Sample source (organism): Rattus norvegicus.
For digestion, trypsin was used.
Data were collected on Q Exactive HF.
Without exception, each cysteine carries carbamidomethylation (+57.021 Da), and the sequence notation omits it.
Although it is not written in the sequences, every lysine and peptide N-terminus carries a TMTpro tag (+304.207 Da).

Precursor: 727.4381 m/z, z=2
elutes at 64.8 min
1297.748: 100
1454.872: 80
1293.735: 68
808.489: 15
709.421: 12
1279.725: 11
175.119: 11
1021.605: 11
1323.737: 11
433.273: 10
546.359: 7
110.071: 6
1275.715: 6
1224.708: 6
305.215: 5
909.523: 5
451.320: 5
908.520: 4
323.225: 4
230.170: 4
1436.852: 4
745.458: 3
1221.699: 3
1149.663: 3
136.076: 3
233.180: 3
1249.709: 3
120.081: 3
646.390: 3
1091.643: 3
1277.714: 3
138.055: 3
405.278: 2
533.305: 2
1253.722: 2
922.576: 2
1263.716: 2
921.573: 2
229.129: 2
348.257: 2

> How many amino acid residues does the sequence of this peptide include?
Length: 10 residues.

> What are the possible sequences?
QIYVISTVAR (0.99)

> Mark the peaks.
{"136.076": "imm. Y", "175.119": "y1", "229.129": "y2-NH3", "305.215": "whole tag", "405.278": "a1", "433.273": "b1", "533.305": "y5", "546.359": "b2", "646.390": "y6", "709.421": "b3", "745.458": "y7", "808.489": "b4", "908.520": "y8", "909.523": "y8 iso1", "921.573": "b5", "1021.605": "y9", "1091.643": "b7-H2O"}

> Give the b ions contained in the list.
b1, b2, b3, b4 and b5.